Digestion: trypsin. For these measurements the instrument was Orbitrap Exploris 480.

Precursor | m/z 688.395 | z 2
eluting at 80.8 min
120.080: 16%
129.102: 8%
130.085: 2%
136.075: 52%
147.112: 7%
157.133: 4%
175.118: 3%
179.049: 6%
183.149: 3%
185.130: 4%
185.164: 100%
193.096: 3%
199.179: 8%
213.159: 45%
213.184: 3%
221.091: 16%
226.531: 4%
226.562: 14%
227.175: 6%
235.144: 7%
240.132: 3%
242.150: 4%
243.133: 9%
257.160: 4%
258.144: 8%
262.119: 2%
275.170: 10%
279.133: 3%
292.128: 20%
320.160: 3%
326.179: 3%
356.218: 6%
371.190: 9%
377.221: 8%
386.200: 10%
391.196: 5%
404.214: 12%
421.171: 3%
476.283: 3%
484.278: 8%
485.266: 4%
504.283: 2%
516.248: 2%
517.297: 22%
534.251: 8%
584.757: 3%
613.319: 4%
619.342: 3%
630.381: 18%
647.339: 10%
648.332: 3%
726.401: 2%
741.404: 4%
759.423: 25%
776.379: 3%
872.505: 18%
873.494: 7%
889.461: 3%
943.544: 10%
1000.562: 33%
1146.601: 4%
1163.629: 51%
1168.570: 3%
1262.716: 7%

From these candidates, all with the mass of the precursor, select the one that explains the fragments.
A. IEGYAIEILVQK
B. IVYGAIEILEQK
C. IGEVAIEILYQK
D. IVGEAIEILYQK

IVYGAIEILEQK, candidate B.

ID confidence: confident
Identified fragments: 147.112 = y1, 275.170 = y2, 404.214 = y3, 517.297 = y4, 630.381 = y5, 759.423 = y6, 872.505 = y7, 943.544 = y8, 1000.562 = y9, 1163.629 = y10, 213.159 = b2, 504.283 = b5, 129.102 = y1-H2O, 130.085 = y1-NH3, 257.160 = y2-H2O, 258.144 = y2-NH3, 386.200 = y3-H2O, 1146.601 = y10-NH3, 185.164 = a2, 476.283 = a5, 157.133 = int AI-CO, 185.130 = int AI, 193.096 = int YG-CO, 199.179 = int IL-CO, 221.091 = int YG, 227.175 = int IL, 242.150 = int GAI, 243.133 = int IE, 292.128 = int YGA, 320.160 = int VYG, 356.218 = int IEI, 371.190 = int LEQ, 391.196 = int VYGA, 484.278 = int ILEQ, 136.075 = imm Y